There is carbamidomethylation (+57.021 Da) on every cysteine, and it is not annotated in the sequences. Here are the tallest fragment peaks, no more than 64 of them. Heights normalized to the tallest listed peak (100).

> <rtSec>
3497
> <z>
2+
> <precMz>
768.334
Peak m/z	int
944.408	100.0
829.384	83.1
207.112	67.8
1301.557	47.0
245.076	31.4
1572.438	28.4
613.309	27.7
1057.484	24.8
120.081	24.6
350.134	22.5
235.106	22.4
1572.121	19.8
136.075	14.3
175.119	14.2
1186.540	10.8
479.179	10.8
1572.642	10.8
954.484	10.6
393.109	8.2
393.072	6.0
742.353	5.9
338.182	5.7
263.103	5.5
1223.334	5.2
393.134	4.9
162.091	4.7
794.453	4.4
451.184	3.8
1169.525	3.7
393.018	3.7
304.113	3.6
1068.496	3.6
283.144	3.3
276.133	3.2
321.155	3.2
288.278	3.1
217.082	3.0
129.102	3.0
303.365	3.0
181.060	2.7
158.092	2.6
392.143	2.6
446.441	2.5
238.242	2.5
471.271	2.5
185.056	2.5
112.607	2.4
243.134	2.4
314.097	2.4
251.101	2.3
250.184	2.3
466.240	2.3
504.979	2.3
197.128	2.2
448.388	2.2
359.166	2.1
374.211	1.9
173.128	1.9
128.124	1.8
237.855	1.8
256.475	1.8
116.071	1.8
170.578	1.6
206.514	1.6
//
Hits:
- SFDEIDSEFQYR (0.99)
Modified residues: none
Chemical formula: C68H94N16O25
Calculated monoisotopic mass: 1534.6576 Da
Cleavages seen: 10 of 11
Protein's organism: Schistosoma mansoni
Residues the ladder does not order: S1-F2
Peak identities: y7 at 944.408, y6 at 829.384, a2 at 207.112, y10 at 1301.557, internal DE at 245.076, y4 at 613.309, y8 at 1057.484, Imm-F at 120.081, b3 at 350.134, b2 at 235.106, Imm-Y at 136.075, y1 at 175.119, y9 at 1186.540, b4 at 479.179, y5 at 742.353, y2 at 338.182, internal FD at 263.103, a4 at 451.184, y9-NH3 at 1169.525, internal FQ at 276.133, y2-NH3 at 321.155, internal SE at 217.082, y1-NH3 at 158.092, internal FDE at 392.143, internal EI at 243.134, y3 at 466.240

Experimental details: Sample organism: Schistosoma mansoni. The proteins were cleaved with trypsin. Run on Q Exactive HF.